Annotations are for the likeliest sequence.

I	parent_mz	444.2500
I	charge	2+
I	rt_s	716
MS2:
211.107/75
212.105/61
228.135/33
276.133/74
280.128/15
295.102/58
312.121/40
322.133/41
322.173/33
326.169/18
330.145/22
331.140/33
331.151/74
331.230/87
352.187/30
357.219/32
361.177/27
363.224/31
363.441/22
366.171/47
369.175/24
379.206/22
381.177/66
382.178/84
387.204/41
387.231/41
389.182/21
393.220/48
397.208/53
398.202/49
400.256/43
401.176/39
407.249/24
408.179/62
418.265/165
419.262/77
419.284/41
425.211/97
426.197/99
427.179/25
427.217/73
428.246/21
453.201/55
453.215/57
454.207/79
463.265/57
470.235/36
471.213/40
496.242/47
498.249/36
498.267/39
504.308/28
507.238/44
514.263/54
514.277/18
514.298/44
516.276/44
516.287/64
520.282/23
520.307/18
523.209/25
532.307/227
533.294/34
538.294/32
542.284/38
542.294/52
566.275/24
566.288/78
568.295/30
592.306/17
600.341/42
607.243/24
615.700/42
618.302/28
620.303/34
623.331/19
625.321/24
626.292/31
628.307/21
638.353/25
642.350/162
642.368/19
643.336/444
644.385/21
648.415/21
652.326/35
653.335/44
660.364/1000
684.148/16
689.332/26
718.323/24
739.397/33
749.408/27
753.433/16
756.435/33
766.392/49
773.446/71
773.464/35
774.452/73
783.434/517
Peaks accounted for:
y3 +LAK	331.230
y4 +S	418.265
y5 +N	532.307
y6 +Q	660.364
y7 +L	773.446
y7^2	387.231
b2 +NL	228.135
b4 +QN	470.235
y4-H2O	400.256
y5-H2O	514.298
y6-H2O	642.350
y6-NH3	643.336
y6-NH3^2	322.173
y7-NH3	756.435
b2-NH3	211.107
b4-NH3	453.215
b6-NH3	653.335
Rank 1: NLQNSLAK
Confidence: 95%
Mass error: -2.0 ppm
Explained intensity: 41%
Protein match: Unconventional myosin-Vc (MYO5C, Q9NQX4)
Protein positions: 1621-1628
Measured neutral mass: 886.485 Da
Order not shown by the fragments: L6-K8

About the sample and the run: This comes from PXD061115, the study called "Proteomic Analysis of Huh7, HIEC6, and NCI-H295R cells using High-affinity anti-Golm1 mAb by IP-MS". Sample organism: Homo sapiens. Enzyme: trypsin. These spectra were measured on Bruker Daltonics timsTOF series.